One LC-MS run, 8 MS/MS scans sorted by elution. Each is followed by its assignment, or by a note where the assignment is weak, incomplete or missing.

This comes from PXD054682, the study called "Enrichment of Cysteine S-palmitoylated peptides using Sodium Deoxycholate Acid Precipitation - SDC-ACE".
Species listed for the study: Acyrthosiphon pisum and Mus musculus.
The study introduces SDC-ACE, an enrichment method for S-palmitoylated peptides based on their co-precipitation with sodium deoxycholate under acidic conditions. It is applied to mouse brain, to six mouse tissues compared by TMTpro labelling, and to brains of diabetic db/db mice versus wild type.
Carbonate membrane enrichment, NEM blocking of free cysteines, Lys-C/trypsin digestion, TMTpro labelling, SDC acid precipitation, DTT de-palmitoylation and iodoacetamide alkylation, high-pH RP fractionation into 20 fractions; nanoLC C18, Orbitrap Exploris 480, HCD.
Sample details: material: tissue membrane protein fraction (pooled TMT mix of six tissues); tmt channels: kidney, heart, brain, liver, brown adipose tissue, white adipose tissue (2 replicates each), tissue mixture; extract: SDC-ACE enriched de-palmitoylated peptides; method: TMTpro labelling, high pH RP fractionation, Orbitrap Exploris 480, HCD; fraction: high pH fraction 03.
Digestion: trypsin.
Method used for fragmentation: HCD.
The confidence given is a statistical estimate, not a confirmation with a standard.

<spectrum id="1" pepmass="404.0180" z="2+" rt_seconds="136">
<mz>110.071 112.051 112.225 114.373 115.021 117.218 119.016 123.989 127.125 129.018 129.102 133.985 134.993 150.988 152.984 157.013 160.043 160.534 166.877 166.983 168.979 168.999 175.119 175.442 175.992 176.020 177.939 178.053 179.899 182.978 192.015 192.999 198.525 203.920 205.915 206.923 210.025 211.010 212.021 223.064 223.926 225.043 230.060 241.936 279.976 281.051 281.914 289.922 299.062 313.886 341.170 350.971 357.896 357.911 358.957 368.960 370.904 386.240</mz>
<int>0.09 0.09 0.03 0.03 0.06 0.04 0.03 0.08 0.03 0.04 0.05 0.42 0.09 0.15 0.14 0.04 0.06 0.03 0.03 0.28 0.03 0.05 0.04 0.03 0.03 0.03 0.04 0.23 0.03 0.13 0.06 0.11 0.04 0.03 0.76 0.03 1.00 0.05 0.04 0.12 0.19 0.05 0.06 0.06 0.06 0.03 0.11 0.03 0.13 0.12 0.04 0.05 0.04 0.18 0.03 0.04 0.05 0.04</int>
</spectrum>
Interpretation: unassigned

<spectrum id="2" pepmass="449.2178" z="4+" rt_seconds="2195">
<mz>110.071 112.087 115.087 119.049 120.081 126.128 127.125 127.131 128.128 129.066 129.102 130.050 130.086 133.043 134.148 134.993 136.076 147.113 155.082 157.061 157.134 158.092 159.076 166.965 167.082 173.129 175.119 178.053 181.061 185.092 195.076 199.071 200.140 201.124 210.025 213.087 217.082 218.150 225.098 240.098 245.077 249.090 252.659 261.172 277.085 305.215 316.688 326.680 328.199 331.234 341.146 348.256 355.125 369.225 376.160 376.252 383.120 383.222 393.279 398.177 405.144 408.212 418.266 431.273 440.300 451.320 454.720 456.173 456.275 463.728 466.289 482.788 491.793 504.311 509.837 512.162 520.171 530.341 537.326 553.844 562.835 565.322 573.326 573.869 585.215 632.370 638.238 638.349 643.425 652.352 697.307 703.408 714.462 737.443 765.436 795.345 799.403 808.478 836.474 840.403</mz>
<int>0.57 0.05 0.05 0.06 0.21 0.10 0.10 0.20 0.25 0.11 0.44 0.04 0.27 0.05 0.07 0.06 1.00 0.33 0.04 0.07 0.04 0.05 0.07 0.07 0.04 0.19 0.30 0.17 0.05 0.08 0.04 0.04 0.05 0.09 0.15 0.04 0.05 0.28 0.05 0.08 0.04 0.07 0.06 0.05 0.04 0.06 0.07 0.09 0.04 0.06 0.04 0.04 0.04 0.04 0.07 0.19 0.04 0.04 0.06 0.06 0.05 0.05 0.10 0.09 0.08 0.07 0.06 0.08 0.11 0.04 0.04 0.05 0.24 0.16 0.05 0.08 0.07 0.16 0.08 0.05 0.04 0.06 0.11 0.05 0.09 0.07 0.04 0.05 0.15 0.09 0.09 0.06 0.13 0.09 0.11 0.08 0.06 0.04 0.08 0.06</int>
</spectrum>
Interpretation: M[Oxidation]EQDEYALRSHSLAK
Estimated confidence: 0.99
PTMs: oxidation on M1
Calculated mass: 1792.8414 Da
Mass error: +0.4 ppm
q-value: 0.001
Order not shown by the fragments: M1-E2, L8-H11
Peak annotations:
110.07,immonium H
112.09,immonium R-NH3
129.10,y1-H2O
130.09,y1-NH3
136.08,immonium Y
147.11,y1
200.14,y2-H2O
201.12,y2-NH3
213.09,b2-CH4SO
218.15,y2
249.09,a2
277.09,b2
328.20,y9³⁺
331.23,y3
341.15,b3-CH4SO
405.14,b3
418.27,y4
456.17,b4-CH4SO
456.28,y8²⁺
482.79,y9-H2O²⁺
491.79,y9²⁺
520.17,b4
573.33,y10²⁺
585.22,b5-CH4SO

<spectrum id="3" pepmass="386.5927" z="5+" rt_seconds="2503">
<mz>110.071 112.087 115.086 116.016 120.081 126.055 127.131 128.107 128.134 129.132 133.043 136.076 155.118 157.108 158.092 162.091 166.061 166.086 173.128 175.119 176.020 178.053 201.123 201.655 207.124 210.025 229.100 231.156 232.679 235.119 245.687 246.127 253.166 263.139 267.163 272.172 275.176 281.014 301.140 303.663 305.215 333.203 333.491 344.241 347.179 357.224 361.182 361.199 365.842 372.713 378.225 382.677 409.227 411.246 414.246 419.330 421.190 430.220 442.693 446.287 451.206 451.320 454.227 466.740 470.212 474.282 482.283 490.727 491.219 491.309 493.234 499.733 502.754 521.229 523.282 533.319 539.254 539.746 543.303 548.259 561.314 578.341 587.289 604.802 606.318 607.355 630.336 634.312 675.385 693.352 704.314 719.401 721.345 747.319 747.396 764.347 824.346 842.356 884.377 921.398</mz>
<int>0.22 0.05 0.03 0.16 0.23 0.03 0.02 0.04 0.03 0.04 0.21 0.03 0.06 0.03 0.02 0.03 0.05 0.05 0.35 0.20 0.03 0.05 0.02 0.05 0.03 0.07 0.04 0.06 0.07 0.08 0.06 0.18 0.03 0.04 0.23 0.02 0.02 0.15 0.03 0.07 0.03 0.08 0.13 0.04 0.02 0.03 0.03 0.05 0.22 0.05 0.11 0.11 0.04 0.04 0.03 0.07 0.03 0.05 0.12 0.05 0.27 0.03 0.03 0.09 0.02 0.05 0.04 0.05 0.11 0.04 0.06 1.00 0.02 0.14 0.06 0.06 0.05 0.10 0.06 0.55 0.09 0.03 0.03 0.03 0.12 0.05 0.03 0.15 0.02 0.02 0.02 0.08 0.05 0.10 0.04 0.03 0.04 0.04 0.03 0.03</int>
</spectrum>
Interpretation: SIRGFC[Carbamidomethyl]LPPHC[Carbamidomethyl]SRGER
Estimated confidence: 0.99
PTMs: carbamidomethylation on C6 and carbamidomethylation on C11
Calculated mass: 1927.9258 Da
Mass error: +0.7 ppm
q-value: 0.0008
Order not shown by the fragments: S1-I2, C11-R13, G14-E15
Peak annotations:
110.07,immonium H
112.09,immonium R-NH3
120.08,immonium F
133.04,immonium C(cam)
157.11,y1-H2O
158.09,y1-NH3
173.13,a2
175.12,y1
201.12,b2
207.12,internal-PH-CO
235.12,internal-PH
301.14,y7³⁺
333.49,y8³⁺
357.22,b3
361.18,y3
361.20,internal-RGF
365.84,y9³⁺
382.68,y6²⁺
414.25,b4
421.19,internal-FC[Carbamidomethyl]L
442.69,y7-NH3²⁺
451.21,y7²⁺
474.28,internal-IRGF
490.73,y8-H2O²⁺
491.22,y8-NH3²⁺
499.73,y8²⁺
521.23,internal-RGFC[Carbamidomethyl]
533.32,a5
539.25,y9-H2O²⁺
539.75,y9-NH3²⁺
543.30,b5-H2O
548.26,y9²⁺
561.31,b5
587.29,y5-NH3
604.80,y10²⁺
693.35,a6
704.31,b6-NH3
721.35,b6
747.32,y6-NH3
764.35,y6
884.38,y7-NH3

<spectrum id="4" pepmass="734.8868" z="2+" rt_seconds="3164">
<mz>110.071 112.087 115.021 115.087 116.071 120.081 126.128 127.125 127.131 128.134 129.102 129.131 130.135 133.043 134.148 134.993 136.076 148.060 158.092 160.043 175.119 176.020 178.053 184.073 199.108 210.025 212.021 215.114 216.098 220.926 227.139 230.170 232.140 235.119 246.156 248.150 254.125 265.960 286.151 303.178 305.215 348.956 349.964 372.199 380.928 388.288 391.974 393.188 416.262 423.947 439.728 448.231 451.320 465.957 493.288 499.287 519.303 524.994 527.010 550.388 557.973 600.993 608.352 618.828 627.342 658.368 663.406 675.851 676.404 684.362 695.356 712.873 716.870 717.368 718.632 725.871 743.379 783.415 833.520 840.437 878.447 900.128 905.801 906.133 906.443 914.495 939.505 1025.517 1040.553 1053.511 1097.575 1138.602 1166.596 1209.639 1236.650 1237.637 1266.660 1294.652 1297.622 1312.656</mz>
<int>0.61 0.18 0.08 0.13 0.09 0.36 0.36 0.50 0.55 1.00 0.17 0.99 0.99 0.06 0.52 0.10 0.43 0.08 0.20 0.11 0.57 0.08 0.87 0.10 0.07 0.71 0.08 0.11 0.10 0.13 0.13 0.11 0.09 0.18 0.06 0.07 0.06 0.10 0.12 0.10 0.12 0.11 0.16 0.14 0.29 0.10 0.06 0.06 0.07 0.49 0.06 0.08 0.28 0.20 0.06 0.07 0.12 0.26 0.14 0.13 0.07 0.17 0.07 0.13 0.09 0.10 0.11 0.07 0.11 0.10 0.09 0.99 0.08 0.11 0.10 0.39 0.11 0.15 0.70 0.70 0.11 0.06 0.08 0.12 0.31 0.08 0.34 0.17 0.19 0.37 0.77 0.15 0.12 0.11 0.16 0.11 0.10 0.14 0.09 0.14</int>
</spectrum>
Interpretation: TNRGTVGGYFLAGR
Estimated confidence: 0.99
PTMs: none
Calculated mass: 1467.7583 Da
Mass error: +0.5 ppm
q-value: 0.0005
Order not shown by the fragments: none
Peak annotations:
112.09,immonium R-NH3
120.08,immonium F
136.08,immonium Y
158.09,y1-NH3
175.12,y1
215.11,y2-NH3
216.10,b2
232.14,y2
286.15,y3-NH3
303.18,y3
372.20,b3
416.26,y4
618.83,y12-NH3²⁺
627.34,y12²⁺
675.85,y13-NH3²⁺
684.36,y13²⁺
743.38,b8
783.42,y7
840.44,y8
878.45,a9
906.44,b9
939.51,y9
1025.52,a10
1040.55,y10
1053.51,b10
1097.58,y11
1138.60,a11
1166.60,b11
1209.64,a12
1236.65,y12-NH3
1237.64,b12
1266.66,a13
1294.65,b13

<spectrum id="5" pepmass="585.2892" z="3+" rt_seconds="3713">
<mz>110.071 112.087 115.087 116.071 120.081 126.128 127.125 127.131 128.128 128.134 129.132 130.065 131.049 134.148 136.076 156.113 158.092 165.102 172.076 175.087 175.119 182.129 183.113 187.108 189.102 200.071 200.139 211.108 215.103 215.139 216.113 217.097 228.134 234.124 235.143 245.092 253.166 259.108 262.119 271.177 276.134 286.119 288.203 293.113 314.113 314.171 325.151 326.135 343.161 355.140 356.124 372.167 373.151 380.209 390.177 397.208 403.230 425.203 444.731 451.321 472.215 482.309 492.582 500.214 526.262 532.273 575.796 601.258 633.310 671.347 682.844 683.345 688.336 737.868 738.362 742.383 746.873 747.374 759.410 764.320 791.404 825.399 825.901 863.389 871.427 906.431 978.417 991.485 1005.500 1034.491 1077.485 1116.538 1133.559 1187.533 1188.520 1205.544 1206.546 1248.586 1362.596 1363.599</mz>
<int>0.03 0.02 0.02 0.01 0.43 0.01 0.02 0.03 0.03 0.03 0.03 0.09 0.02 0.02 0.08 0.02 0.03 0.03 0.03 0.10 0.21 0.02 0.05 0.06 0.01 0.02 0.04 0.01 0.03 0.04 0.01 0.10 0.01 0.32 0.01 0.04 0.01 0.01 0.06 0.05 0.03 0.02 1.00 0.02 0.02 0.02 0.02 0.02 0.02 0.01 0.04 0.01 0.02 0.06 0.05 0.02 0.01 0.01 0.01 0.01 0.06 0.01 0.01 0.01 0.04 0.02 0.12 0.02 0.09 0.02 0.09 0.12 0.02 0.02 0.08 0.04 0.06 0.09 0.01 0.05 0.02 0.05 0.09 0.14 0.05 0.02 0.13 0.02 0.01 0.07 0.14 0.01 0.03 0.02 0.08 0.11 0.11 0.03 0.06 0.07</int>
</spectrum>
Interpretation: NFQVDVYEAREDIR
Estimated confidence: 0.99
PTMs: none
Calculated mass: 1752.8431 Da
Mass error: +1.5 ppm
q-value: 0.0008
Order not shown by the fragments: N1-F2, A9-R10
Peak annotations:
112.09,immonium R-NH3
120.08,immonium F
136.08,immonium Y
158.09,y1-NH3
175.12,y1
187.11,internal-VD-CO
200.14,internal-QV-CO
215.10,internal-VD
228.13,internal-QV
234.12,a2
245.09,b2-NH3
262.12,b2
271.18,y2-NH3
276.13,internal-FQ
288.20,y2
293.11,internal-YE
314.17,internal-VDV
343.16,internal-QVD
372.17,b3-H2O
373.15,b3-NH3
380.21,y6²⁺
390.18,b3
403.23,y3
444.73,y7²⁺
472.22,b4-NH3
526.26,y8²⁺
532.27,y4
575.80,y9²⁺
633.31,y10²⁺
671.35,y5-NH3
682.84,y11²⁺
683.35,y11²⁺+i
737.87,y12-H2O²⁺
738.36,y12-NH3²⁺
742.38,y6-NH3
746.87,y12²⁺
747.37,y12²⁺+i
759.41,y6
871.43,y7-NH3
978.42,b8-NH3
1034.49,y8-NH3
1133.56,y9-NH3
1248.59,y10-NH3

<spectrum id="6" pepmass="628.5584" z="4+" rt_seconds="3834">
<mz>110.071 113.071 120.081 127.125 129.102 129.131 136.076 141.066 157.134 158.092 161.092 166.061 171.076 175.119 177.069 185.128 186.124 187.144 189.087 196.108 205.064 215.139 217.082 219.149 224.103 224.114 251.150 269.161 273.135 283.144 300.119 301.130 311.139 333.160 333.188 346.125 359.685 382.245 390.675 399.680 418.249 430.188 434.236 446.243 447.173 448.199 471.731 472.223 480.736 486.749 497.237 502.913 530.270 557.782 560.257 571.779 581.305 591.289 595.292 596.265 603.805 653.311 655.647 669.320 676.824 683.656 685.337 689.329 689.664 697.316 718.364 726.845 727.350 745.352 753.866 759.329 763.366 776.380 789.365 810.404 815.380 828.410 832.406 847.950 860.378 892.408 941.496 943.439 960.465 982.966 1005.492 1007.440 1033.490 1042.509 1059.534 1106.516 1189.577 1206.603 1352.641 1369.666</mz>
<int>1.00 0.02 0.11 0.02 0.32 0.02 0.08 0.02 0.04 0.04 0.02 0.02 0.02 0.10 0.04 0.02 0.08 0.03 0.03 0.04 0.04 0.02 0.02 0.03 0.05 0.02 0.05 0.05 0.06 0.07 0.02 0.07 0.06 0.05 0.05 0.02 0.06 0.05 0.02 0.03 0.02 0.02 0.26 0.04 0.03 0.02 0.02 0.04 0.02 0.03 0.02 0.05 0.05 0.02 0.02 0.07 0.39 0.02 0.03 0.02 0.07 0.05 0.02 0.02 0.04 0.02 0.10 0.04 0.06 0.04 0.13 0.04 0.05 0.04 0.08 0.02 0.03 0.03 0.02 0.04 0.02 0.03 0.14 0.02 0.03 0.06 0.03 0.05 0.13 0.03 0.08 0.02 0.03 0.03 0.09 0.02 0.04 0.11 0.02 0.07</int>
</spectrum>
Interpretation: M[Oxidation]GKITSEELHYFVQNHFTSAR
Estimated confidence: 0.99
PTMs: oxidation on M1
Calculated mass: 2510.2012 Da
Mass error: +1.3 ppm
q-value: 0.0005
Order not shown by the fragments: M1-G2, S6-E7, S19-A20
Peak annotations:
110.07,immonium H
120.08,immonium F
136.08,immonium Y
141.07,b2-CH4SO
158.09,y1-NH3
161.09,internal-TS-CO
171.08,internal-TS-H2O
175.12,y1
177.07,a2
186.12,internal-GK
187.14,internal-IT-CO
189.09,internal-TS
205.06,b2
215.14,internal-IT
217.08,internal-SE
251.15,internal-LH
269.16,b3-CH4SO
273.14,internal-HY-CO
283.14,internal-YF-CO
301.13,internal-HY
311.14,internal-YF
333.16,b3
333.19,y3
346.13,internal-SEE
359.69,y6²⁺
382.25,b4-CH4SO
418.25,a4
434.24,y4
446.24,b4
447.17,internal-TSEE
448.20,internal-HYF
471.73,y8-H2O²⁺
472.22,y8-NH3²⁺
480.74,y8²⁺
502.91,y12³⁺
530.27,y9²⁺
571.78,b10²⁺
581.31,y5
595.29,y10-NH3²⁺
603.81,y10²⁺
653.31,b11²⁺
655.65,y16³⁺
676.82,y11-NH3²⁺
685.34,y11²⁺
689.33,y17³⁺
689.66,y17³⁺+i
718.36,y6
726.85,b12²⁺
727.35,b12²⁺+i
745.35,b7-H2O
753.87,y12²⁺
763.37,b7
776.38,b13²⁺
810.40,y13²⁺
815.38,y7-NH3
828.41,b8-CH4SO
832.41,y7
892.41,b8
941.50,b9-CH4SO
943.44,y8-NH3
960.47,y8
982.97,y16²⁺
1005.49,b9
1033.49,y17²⁺
1042.51,y9-NH3
1059.53,y9
1189.58,y10-NH3
1206.60,y10
1352.64,y11-NH3
1369.67,y11

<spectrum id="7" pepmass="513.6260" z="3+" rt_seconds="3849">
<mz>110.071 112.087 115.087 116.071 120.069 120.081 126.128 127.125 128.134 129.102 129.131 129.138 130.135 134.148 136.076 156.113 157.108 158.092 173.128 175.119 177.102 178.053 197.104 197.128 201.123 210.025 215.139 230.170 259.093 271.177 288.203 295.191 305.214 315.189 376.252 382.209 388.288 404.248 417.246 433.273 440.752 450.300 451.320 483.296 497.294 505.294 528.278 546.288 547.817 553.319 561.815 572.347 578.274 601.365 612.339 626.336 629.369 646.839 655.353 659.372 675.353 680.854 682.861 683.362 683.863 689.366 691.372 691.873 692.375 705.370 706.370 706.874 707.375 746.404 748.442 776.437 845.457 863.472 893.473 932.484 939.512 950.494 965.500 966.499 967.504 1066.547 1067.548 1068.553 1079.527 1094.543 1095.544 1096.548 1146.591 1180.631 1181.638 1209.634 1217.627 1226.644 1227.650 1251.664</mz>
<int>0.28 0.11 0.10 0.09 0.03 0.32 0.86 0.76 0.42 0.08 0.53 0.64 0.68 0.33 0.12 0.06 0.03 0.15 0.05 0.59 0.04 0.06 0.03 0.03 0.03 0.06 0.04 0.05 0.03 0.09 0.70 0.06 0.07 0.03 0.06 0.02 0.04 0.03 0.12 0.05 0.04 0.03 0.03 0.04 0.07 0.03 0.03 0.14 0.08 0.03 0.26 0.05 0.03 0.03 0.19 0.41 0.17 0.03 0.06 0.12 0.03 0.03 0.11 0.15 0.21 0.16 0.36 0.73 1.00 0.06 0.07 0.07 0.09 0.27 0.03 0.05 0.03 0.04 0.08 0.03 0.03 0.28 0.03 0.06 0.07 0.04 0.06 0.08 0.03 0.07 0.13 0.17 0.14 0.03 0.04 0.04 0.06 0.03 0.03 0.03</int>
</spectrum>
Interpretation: no confident match

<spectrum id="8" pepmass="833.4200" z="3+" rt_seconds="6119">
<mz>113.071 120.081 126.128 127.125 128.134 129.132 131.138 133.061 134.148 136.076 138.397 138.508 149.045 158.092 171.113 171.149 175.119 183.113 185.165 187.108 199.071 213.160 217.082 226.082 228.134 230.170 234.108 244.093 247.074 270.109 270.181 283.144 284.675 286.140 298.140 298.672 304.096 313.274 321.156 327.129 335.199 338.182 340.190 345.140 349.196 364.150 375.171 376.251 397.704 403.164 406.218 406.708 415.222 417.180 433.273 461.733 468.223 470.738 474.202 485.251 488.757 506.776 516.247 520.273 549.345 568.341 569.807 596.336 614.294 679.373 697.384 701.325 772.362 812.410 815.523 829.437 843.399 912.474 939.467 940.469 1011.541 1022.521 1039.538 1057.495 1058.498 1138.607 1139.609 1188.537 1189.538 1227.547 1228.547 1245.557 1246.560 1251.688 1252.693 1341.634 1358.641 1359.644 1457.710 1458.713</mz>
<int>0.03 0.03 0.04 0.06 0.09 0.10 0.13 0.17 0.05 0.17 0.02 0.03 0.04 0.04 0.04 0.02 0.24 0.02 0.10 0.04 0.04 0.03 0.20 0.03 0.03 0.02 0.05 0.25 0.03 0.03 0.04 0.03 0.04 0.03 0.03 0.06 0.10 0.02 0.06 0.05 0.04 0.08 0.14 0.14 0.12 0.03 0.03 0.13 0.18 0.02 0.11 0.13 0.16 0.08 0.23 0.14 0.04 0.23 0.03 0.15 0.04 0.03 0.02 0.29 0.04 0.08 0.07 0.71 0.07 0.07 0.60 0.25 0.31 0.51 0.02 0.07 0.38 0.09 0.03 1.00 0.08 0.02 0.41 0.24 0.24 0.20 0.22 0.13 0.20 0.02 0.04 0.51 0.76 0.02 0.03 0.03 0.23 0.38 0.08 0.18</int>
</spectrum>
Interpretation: unknown